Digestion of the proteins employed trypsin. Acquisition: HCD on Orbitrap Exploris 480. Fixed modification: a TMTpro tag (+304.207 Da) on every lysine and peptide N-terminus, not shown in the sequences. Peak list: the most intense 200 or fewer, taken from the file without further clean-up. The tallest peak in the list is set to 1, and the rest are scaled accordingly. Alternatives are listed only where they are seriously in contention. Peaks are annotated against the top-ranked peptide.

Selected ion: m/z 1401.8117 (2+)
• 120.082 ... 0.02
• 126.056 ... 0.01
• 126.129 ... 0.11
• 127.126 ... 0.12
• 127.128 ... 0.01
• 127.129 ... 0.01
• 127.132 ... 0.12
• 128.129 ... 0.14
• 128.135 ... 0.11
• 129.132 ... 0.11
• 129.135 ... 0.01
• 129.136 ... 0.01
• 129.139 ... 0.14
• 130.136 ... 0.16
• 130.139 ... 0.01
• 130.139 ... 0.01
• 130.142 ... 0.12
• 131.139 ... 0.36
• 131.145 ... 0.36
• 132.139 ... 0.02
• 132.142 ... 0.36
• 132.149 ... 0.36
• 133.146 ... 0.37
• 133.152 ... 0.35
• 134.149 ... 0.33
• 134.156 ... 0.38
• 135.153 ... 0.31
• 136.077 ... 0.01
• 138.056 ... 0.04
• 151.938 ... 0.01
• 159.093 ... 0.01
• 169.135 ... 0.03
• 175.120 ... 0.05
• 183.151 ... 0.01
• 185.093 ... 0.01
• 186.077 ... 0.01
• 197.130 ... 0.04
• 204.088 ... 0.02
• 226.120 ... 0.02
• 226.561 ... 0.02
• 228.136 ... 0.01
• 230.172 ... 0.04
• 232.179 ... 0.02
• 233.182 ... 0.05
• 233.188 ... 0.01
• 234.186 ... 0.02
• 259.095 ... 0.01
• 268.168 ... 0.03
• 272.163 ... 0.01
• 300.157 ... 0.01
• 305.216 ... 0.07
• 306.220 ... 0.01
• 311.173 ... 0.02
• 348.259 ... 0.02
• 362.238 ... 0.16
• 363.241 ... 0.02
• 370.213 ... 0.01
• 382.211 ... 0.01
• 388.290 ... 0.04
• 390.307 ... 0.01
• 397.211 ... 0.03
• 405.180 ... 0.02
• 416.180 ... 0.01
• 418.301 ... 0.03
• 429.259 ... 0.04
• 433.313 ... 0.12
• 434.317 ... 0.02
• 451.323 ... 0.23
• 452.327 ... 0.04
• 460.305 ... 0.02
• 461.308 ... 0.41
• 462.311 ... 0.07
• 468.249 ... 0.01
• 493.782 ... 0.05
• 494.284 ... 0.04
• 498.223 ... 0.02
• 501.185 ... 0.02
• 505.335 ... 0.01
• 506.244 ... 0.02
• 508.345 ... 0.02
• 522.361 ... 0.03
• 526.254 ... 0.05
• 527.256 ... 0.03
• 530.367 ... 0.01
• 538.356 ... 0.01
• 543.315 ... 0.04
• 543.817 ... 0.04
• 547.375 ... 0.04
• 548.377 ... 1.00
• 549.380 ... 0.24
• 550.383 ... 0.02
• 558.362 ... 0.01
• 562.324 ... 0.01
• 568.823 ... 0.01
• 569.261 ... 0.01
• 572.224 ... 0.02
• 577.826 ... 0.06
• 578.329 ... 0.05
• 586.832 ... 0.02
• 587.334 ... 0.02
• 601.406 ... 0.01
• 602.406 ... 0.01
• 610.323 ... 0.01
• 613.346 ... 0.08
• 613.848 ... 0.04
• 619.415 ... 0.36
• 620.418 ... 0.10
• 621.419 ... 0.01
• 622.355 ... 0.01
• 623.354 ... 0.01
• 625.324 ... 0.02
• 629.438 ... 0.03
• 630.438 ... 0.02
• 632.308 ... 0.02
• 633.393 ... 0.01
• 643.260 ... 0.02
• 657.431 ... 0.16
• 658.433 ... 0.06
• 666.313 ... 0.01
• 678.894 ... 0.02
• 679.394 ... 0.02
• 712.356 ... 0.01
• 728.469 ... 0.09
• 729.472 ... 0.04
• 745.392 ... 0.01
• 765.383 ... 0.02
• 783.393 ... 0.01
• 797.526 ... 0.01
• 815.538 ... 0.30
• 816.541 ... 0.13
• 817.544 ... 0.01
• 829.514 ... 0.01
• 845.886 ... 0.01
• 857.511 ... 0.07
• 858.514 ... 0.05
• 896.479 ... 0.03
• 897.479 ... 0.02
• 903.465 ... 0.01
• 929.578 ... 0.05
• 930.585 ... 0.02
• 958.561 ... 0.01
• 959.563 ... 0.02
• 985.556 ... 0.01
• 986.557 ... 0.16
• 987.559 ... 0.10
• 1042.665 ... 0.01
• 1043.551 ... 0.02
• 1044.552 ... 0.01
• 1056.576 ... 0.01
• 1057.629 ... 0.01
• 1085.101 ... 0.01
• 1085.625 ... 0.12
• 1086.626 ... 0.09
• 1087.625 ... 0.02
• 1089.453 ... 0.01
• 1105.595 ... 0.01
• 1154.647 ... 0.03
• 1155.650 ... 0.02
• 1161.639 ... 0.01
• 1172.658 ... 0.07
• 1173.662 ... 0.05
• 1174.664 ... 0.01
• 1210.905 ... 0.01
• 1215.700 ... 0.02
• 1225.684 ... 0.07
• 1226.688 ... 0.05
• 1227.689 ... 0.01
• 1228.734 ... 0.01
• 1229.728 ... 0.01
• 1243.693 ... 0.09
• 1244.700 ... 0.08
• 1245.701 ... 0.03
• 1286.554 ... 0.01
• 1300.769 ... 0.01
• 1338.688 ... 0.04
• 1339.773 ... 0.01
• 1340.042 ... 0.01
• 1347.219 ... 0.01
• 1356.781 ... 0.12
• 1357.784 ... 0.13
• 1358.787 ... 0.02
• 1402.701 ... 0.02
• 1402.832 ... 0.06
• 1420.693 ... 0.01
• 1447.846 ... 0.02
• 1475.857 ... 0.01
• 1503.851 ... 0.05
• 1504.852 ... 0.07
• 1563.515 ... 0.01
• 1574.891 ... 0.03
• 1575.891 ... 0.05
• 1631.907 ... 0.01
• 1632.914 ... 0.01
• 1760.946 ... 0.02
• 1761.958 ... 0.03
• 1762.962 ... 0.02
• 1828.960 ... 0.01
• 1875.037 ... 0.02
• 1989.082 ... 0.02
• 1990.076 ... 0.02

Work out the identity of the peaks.
451.323 → y1
548.377 → y2
619.415 → y3
815.538 → y5
929.578 → y6
1042.665 → y7
1228.734 → y9
362.238 → b1
461.308 → b2
558.362 → b3
657.431 → b4
728.469 → b5
857.511 → b6
986.557 → b7
1085.625 → b8
1172.658 → b9
1243.693 → b10
1356.781 → b11
1503.851 → b12
1574.891 → b13
1631.907 → b14
1760.946 → b15
601.406 → y3-18
1154.647 → b9-18
1225.684 → b10-18
433.313 → a2
530.367 → a3
629.438 → a4
829.514 → a6
958.561 → a7
1057.629 → a8
1215.700 → a10
1475.857 → a12
169.135 → internal VP-28
197.130 → internal VP
228.136 → internal LN
259.095 → internal EE
268.168 → internal PVA
272.163 → internal SAL
300.157 → internal VAE
311.173 → internal NPV
382.211 → internal NPVA
397.211 → internal PVAE
405.180 → internal FAGE
526.254 → internal PVAEE
625.324 → internal PVAEEV
120.082 → imm F
305.216 → intact tag
126.129 → tag reporter
127.126 → tag reporter
127.128 → tag reporter
127.129 → tag reporter
127.132 → tag reporter
128.129 → tag reporter
128.135 → tag reporter
129.132 → tag reporter
129.135 → tag reporter
129.136 → tag reporter
129.139 → tag reporter
130.136 → tag reporter
130.139 → tag reporter
130.139 → tag reporter
130.142 → tag reporter
131.139 → tag reporter
131.145 → tag reporter
132.139 → tag reporter
132.142 → tag reporter
132.149 → tag reporter
133.146 → tag reporter
133.152 → tag reporter
134.149 → tag reporter
134.156 → tag reporter
135.153 → tag reporter
306.220 → intact tag iso1
363.241 → b1 iso1
434.317 → a2 iso1
452.327 → y1 iso1
462.311 → b2 iso1
527.256 → internal PVAEE iso1
549.380 → y2 iso1
550.383 → y2 iso2
620.418 → y3 iso1
621.419 → y3 iso2
630.438 → a4 iso1
658.433 → b4 iso1
729.472 → b5 iso1
816.541 → y5 iso1
817.544 → y5 iso2
858.514 → b6 iso1
930.585 → y6 iso1
987.559 → b7 iso1
1086.626 → b8 iso1
1087.625 → b8 iso2
1155.650 → b9-18 iso1
1173.662 → b9 iso1
1174.664 → b9 iso2
1226.688 → b10-18 iso1
1227.689 → b10-18 iso2
1229.728 → y9 iso1
1244.700 → b10 iso1
1245.701 → b10 iso2
1357.784 → b11 iso1
1358.787 → b11 iso2
1504.852 → b12 iso1
1575.891 → b13 iso1
1632.914 → b14 iso1
1761.958 → b15 iso1
1762.962 → b15 iso2

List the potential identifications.
  GVPVAEEVSALFAGELNPVAPK, 99%